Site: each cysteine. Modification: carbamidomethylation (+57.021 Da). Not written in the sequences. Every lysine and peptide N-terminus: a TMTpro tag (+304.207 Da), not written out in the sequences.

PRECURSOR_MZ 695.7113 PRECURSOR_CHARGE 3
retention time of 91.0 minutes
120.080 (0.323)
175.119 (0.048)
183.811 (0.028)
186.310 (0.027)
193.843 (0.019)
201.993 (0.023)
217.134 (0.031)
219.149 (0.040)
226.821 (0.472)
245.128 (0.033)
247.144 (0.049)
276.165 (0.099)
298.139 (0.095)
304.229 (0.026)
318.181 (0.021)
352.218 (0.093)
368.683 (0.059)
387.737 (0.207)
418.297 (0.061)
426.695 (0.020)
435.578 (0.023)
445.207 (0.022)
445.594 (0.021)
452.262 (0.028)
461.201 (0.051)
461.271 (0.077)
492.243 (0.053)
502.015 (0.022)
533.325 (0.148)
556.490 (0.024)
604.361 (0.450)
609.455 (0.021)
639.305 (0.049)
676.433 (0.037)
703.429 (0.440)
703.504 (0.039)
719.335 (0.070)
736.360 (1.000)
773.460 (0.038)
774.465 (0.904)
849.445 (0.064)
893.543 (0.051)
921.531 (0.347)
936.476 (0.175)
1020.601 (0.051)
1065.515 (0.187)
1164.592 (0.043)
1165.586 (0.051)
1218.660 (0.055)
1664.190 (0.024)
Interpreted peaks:
120.08 → Imm-F
175.12 → y1
217.13 → int(PF-CO)
219.15 → int(FV-CO)
245.13 → int(PF)
247.14 → int(FV)
276.17 → y2
318.18 → int(VAF)
368.68 → y6++
418.30 → b1
461.20 → int(PFSE)
492.24 → y4
533.33 → b2
604.36 → b3
639.31 → y5
703.43 → b4
719.34 → y6-NH3
736.36 → y6
774.47 → b5
849.45 → y7
893.54 → a6
921.53 → b6
936.48 → y8
1020.60 → b7
1065.52 → y9
1164.59 → y10
1165.59 → y10 M+1
1218.66 → b9-H2O
Putative peptide: IDAVAFVESIPFSETR
Confidence in the match: confident
Molecular formula: C89[13C]7H150N20[15N]2O29 | Calculated monoisotopic mass: 2084.1115 Da | Matched intensity: 78% | Backbone bonds with an ion: 14 of 15 | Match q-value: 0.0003 | Measured neutral mass: 2084.112 Da

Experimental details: The protease here was trypsin. Analysis was carried out on Orbitrap Fusion Lumos.